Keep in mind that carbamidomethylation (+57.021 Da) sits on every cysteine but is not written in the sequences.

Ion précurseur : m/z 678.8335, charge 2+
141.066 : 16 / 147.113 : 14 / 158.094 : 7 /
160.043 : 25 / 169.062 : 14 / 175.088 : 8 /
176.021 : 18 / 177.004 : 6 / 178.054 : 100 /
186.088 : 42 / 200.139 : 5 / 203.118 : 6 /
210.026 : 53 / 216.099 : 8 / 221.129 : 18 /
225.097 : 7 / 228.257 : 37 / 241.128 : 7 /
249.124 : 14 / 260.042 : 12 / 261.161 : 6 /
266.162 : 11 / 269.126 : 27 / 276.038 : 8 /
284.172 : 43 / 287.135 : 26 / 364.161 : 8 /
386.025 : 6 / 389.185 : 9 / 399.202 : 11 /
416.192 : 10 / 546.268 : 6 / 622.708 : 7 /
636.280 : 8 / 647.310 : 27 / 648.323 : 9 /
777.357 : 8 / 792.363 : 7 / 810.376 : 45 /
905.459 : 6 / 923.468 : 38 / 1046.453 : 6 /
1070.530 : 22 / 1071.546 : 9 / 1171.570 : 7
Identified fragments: 147.113 y1; 158.094 a2; 169.062 b2-NH3; 186.088 b2; 216.099 NT internal; 221.129 TF-CO internal; 249.124 TF internal; 261.161 FL internal; 266.162 y2-H2O; 269.126 b3-H2O; 284.172 y2; 287.135 b3; 399.202 y3; 416.192 b4-H2O; 546.268 y4; 647.310 y5; 792.363 y6-H2O; 810.376 y6; 905.459 y7-H2O; 923.468 y7; 1070.530 y8; 1171.570 y9
Peptide call: ANTFLYTFDHK (firm, 99%)
Formula: C64H89N15O18
Calculated monoisotopic mass: 1355.6510 Da
Mass error: +1.1 ppm
Bonds covered: 9 of 10
Neutral mass: 1355.652 Da
Order taken from the database: A1-N2

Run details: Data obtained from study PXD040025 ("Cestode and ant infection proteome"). Sample from Temnothorax nylanderi. The proteins underwent trypsin digestion. The mass spectrometer used was Q Exactive HF, with HCD as the fragmentation method.